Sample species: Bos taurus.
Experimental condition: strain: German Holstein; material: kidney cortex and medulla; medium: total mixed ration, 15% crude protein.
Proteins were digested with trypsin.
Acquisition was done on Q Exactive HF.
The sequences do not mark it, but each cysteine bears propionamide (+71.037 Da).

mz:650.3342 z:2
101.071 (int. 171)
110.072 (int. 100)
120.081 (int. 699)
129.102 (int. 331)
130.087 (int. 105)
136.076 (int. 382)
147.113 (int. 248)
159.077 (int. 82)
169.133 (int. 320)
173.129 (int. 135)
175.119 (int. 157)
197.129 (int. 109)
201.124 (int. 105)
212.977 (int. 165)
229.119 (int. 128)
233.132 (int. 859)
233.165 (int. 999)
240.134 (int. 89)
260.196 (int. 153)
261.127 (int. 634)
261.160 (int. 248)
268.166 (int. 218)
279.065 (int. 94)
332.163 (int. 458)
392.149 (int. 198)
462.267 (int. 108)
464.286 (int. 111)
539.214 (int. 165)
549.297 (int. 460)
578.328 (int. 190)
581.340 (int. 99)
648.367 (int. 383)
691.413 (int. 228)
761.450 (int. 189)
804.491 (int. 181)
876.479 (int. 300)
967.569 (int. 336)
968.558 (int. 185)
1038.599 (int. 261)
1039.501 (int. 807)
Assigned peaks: 120.081 = F immonium, 173.129 = int. SL-28, 175.119 = y1, 201.124 = int. SL, 229.119 = int. DL, 233.165 = a2, 261.160 = b2, 279.065 = int. M(diox)D, 392.149 = int. IM(diox)D, 462.267 = y4, 539.214 = b4, 549.297 = y5, 648.367 = y6, 761.450 = y7, 876.479 = y8, 1039.501 = y9
Best match: FIM(diox)DLVSSLSR, probability 0.90
Mods: dioxidation on M3
Intensity explained: 46%
Backbone bonds with an ion: 7 of 10
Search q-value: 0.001
Protein: Neprilysin (MME, E1BPL8)
Stretches of unproven order: F1-I2, S8-S10